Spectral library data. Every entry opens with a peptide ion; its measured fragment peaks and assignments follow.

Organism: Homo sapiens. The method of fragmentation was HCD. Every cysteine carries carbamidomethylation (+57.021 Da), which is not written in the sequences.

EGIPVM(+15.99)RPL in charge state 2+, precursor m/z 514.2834
159.08 1 a2
169.06 6 b2-H2O
169.13 7 int(PV-CO)
187.07 22 b2
197.13 4 int(PV)
229.15 1 y2
254.15 6
272.16 3 a3
282.14 1 b3-H2O
300.15 4 b3
308.17 2
316.18 1 y5^2
332.71 15 y6-CH4SO^2
344.16 1 int(PVM(+15.99))
364.71 100 y6^2
385.25 3 y3
421.25 2 y7^2
468.29 4 y4-CH4SO
500.26 2 int(PVM(+15.99)R)
532.29 14 y4
567.36 4 y5-CH4SO
631.35 13 y5
664.41 39 y6-CH4SO
728.41 84 y6
Confidence: very high